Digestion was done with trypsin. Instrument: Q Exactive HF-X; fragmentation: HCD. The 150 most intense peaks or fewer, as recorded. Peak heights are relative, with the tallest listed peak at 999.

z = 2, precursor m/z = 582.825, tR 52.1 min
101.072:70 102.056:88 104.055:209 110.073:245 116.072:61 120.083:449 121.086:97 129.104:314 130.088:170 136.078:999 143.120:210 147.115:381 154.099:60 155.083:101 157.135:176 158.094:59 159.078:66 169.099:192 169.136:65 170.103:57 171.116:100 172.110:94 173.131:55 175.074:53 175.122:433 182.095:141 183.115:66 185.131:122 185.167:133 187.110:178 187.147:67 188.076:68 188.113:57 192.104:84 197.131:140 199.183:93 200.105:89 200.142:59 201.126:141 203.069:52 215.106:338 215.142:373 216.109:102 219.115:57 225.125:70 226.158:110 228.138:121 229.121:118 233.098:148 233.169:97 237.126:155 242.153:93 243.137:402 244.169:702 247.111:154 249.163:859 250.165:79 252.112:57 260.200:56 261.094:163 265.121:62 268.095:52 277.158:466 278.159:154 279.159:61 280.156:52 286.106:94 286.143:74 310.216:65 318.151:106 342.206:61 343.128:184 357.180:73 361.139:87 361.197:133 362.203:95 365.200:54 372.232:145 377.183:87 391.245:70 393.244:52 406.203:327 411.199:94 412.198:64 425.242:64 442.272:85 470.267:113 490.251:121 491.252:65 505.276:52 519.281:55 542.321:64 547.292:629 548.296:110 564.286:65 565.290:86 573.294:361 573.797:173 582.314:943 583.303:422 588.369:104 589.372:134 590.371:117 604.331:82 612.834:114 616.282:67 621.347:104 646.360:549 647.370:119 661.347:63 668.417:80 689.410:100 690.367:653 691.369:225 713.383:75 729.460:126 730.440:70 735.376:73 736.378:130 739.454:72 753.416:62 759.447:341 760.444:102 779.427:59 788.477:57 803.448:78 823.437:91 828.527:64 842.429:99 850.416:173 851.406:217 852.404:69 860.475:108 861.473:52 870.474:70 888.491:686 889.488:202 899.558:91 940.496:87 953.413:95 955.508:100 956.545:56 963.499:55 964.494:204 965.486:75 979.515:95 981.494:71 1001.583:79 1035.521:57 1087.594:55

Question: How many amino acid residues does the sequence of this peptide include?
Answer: 10 amino acid residues.

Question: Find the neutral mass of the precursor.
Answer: Neutral mass: 1163.635 Da; formula: (m/z − 1.00728) × 2.

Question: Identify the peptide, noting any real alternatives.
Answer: YLEIVGLSDR
Confidence: 99%

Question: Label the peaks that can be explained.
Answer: 102.06 is Imm-E, 136.08 is Imm-Y, 158.09 is y1-NH3, 175.12 is y1, 249.16 is a2, 250.17 is a2 M+1, 277.16 is b2, 278.16 is b2 M+1, 342.21 is internal EIV, 377.18 is y3, 406.20 is b3, 547.29 is y5, 548.30 is y5 M+1, 646.36 is y6, 759.45 is y7, 760.44 is y7 M+1, 870.47 is y8-H2O, 888.49 is y8, 889.49 is y8 M+1, 1001.58 is y9

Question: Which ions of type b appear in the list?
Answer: b2 and b3.

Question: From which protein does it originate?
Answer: Methionine ABC transporter ATP-binding protein (CNY62_04400, A0A1D2L3V2, Brochothrix thermosphacta), residues 124 to 133 (not unique: other genes encoding it, 1).

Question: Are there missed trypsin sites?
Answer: There are none.

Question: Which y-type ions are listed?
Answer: y1, y3, y5, y6, y7, y8 and y9.